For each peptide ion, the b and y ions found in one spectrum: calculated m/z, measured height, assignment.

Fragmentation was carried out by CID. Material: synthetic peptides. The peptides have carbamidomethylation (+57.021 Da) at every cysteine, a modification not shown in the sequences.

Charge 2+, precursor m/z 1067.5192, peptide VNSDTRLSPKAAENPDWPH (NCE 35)
Mz 1695.830 RelativeIntensity 100 annotation b16+
Mz 859.934 RelativeIntensity 92 annotation y15++
Mz 1881.909 RelativeIntensity 55 annotation b17+
Mz 1483.750 RelativeIntensity 49 annotation b14+
Mz 873.442 RelativeIntensity 45 annotation b8+
Mz 941.458 RelativeIntensity 44 annotation b17++
Mz 1369.707 RelativeIntensity 42 annotation b13+
Mz 651.289 RelativeIntensity 25 annotation y5+
Mz 989.984 RelativeIntensity 24 annotation b18++
Mz 1261.596 RelativeIntensity 22 annotation y11+
Mz 439.209 RelativeIntensity 22 annotation y3+
Mz 1098.590 RelativeIntensity 20 annotation b10+
Mz 765.331 RelativeIntensity 19 annotation y6+
Mz 1036.448 RelativeIntensity 19 annotation y9+
Mz 848.418 RelativeIntensity 17 annotation b16++
Mz 1169.627 RelativeIntensity 15 annotation b11+
Mz 965.411 RelativeIntensity 12 annotation y8+
Mz 1240.664 RelativeIntensity 11 annotation b12+
Mz 786.410 RelativeIntensity 10 annotation b7+
Mz 960.964 RelativeIntensity 8 annotation y17++
Mz 673.326 RelativeIntensity 8 annotation b6+
Mz 894.374 RelativeIntensity 7 annotation y7+
Mz 1348.628 RelativeIntensity 7 annotation y12+
Mz 790.905 RelativeIntensity 6 annotation b15++
Mz 1017.985 RelativeIntensity 5 annotation y18++
Mz 917.448 RelativeIntensity 5 annotation y16++
Mz 742.379 RelativeIntensity 3 annotation b14++
Mz 1461.712 RelativeIntensity 3 annotation y13+
Mz 809.410 RelativeIntensity 3 annotation y14++
Mz 554.236 RelativeIntensity 2 annotation y4+
Mz 1580.803 RelativeIntensity 2 annotation b15+
Mz 970.495 RelativeIntensity 1 annotation b9+
Mz 1718.861 RelativeIntensity 1 annotation y15+
Mz 731.360 RelativeIntensity 1 annotation y13++
Mz 1164.543 RelativeIntensity 1 annotation y10+
Mz 416.178 RelativeIntensity 1 annotation b4+
Mz 685.357 RelativeIntensity 1 annotation b13++
Mz 1978.962 RelativeIntensity 1 annotation b18+
Mz 585.317 RelativeIntensity 1 annotation b11++
Mz 518.728 RelativeIntensity 1 annotation y9++
Mz 517.225 RelativeIntensity 1 annotation b5+
Mz 1617.813 RelativeIntensity 1 annotation y14+
Mz 631.302 RelativeIntensity 1 annotation y11++
Mz 1920.920 RelativeIntensity 1 annotation y17+
Mz 1833.888 RelativeIntensity 1 annotation y16+

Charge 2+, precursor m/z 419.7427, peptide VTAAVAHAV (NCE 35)
Mz 638.362 RelativeIntensity 100 annotation y7+
Mz 397.219 RelativeIntensity 46 annotation y4+
Mz 201.123 RelativeIntensity 41 annotation b2+
Mz 496.288 RelativeIntensity 28 annotation y5+
Mz 567.325 RelativeIntensity 23 annotation y6+
Mz 343.198 RelativeIntensity 19 annotation b4+
Mz 442.266 RelativeIntensity 19 annotation b5+
Mz 739.410 RelativeIntensity 8 annotation y8+
Mz 361.203 RelativeIntensity 7 annotation b8++
Mz 326.182 RelativeIntensity 7 annotation y3+
Mz 319.685 RelativeIntensity 6 annotation y7++
Mz 721.399 RelativeIntensity 6 annotation b8+
Mz 370.208 RelativeIntensity 5 annotation y8++
Mz 650.362 RelativeIntensity 4 annotation b7+
Mz 272.160 RelativeIntensity 3 annotation b3+
Mz 513.303 RelativeIntensity 3 annotation b6+
Mz 189.123 RelativeIntensity 2 annotation y2+
Mz 248.648 RelativeIntensity 1 annotation y5++
Mz 284.166 RelativeIntensity 1 annotation y6++
Mz 199.113 RelativeIntensity 1 annotation y4++

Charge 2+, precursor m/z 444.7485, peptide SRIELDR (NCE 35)
Mz 714.378 RelativeIntensity 100 annotation b6+
Mz 175.119 RelativeIntensity 49 annotation y1+
Mz 645.357 RelativeIntensity 33 annotation y5+
Mz 486.267 RelativeIntensity 21 annotation b4+
Mz 403.230 RelativeIntensity 19 annotation y3+
Mz 532.273 RelativeIntensity 14 annotation y4+
Mz 599.351 RelativeIntensity 10 annotation b5+
Mz 244.140 RelativeIntensity 9 annotation b2+
Mz 401.233 RelativeIntensity 6 annotation y6++
Mz 357.224 RelativeIntensity 4 annotation b3+
Mz 290.146 RelativeIntensity 3 annotation y2+
Mz 323.182 RelativeIntensity 2 annotation y5++
Mz 300.179 RelativeIntensity 1 annotation b5++
Mz 801.458 RelativeIntensity 1 annotation y6+

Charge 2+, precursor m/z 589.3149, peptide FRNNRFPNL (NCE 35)
Mz 874.453 RelativeIntensity 100 annotation y7+
Mz 344.686 RelativeIntensity 98 annotation b5++
Mz 515.781 RelativeIntensity 96 annotation y8++
Mz 343.198 RelativeIntensity 89 annotation y3+
Mz 490.266 RelativeIntensity 74 annotation y4+
Mz 418.220 RelativeIntensity 58 annotation b3+
Mz 646.367 RelativeIntensity 50 annotation y5+
Mz 688.364 RelativeIntensity 39 annotation b5+
Mz 760.410 RelativeIntensity 27 annotation y6+
Mz 304.177 RelativeIntensity 26 annotation b2+
Mz 1030.554 RelativeIntensity 23 annotation y8+
Mz 466.746 RelativeIntensity 17 annotation b7++
Mz 246.145 RelativeIntensity 12 annotation y2+
Mz 835.432 RelativeIntensity 7 annotation b6+
Mz 932.485 RelativeIntensity 5 annotation b7+
Mz 323.687 RelativeIntensity 4 annotation y5++
Mz 1046.528 RelativeIntensity 2 annotation b8+
Mz 437.730 RelativeIntensity 1 annotation y7++

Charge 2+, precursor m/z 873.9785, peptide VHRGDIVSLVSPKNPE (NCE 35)
Mz 751.926 RelativeIntensity 100 annotation b14++
Mz 1076.621 RelativeIntensity 54 annotation b10+
Mz 1163.653 RelativeIntensity 41 annotation b11+
Mz 584.304 RelativeIntensity 15 annotation y5+
Mz 671.336 RelativeIntensity 15 annotation y6+
Mz 777.437 RelativeIntensity 13 annotation b7+
Mz 864.469 RelativeIntensity 12 annotation b8+
Mz 565.284 RelativeIntensity 10 annotation b5+
Mz 1388.801 RelativeIntensity 10 annotation b13+
Mz 977.553 RelativeIntensity 10 annotation b9+
Mz 800.452 RelativeIntensity 9 annotation b15++
Mz 694.904 RelativeIntensity 9 annotation b13++
Mz 970.520 RelativeIntensity 7 annotation y9+
Mz 1182.673 RelativeIntensity 6 annotation y11+
Mz 1502.844 RelativeIntensity 5 annotation b14+
Mz 359.156 RelativeIntensity 4 annotation y3+
Mz 678.368 RelativeIntensity 4 annotation b6+
Mz 770.404 RelativeIntensity 3 annotation y7+
Mz 755.915 RelativeIntensity 3 annotation y14++
Mz 487.251 RelativeIntensity 3 annotation y4+
Mz 1069.589 RelativeIntensity 3 annotation y10+
Mz 824.444 RelativeIntensity 2 annotation y15++
Mz 582.330 RelativeIntensity 2 annotation b11++
Mz 489.280 RelativeIntensity 2 annotation b9++
Mz 1354.721 RelativeIntensity 2 annotation y13+
Mz 630.857 RelativeIntensity 1 annotation b12++
Mz 393.236 RelativeIntensity 1 annotation b3+
Mz 538.814 RelativeIntensity 1 annotation b10++
Mz 883.488 RelativeIntensity 1 annotation y8+
Mz 1510.822 RelativeIntensity 1 annotation y14+
Mz 432.738 RelativeIntensity 1 annotation b8++
Mz 450.257 RelativeIntensity 1 annotation b4+
Mz 1260.706 RelativeIntensity 1 annotation b12+
Mz 535.298 RelativeIntensity 1 annotation y10++
Mz 245.113 RelativeIntensity 1 annotation y2+
Mz 649.354 RelativeIntensity 1 annotation y12++
Mz 1297.700 RelativeIntensity 1 annotation y12+
Mz 442.248 RelativeIntensity 1 annotation y8++
Mz 1647.881 RelativeIntensity 1 annotation y15+